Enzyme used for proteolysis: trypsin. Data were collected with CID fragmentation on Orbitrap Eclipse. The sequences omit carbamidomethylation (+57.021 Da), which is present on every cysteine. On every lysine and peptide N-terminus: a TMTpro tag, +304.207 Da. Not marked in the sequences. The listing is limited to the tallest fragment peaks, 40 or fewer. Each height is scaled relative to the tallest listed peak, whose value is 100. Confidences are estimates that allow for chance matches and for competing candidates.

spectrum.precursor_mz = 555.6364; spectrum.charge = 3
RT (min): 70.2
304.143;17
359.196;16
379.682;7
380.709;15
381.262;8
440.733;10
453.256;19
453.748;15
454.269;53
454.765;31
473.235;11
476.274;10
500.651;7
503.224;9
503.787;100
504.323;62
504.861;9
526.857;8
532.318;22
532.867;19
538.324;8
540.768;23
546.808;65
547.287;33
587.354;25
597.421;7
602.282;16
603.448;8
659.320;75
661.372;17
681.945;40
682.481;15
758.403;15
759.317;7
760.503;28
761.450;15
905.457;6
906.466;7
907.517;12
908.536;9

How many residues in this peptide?
It contains 13 residues.

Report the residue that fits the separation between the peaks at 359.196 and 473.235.
The residue mass of asparagine (N) is 114.043, which matches the gap of 114.039.

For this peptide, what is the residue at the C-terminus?
R, that is, arginine.

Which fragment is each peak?
359.196,y3 +PSR
473.235,y4 +N
602.282,y5 +E
659.320,y6 +G
758.403,y7 +V
379.682,y7(2+)
905.457,y8 +F
661.372,b4
907.517,b6 +VF
906.466,y8 13C

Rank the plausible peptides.
ADGIVFVGENPSR
Confidence in the match: high

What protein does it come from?
Proteasome subunit alpha (prcA, A0A291Q4N4), residues 36 to 48.

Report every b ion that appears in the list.
b4 and b6.

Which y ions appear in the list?
y3, y4, y5, y6, y7 and y8.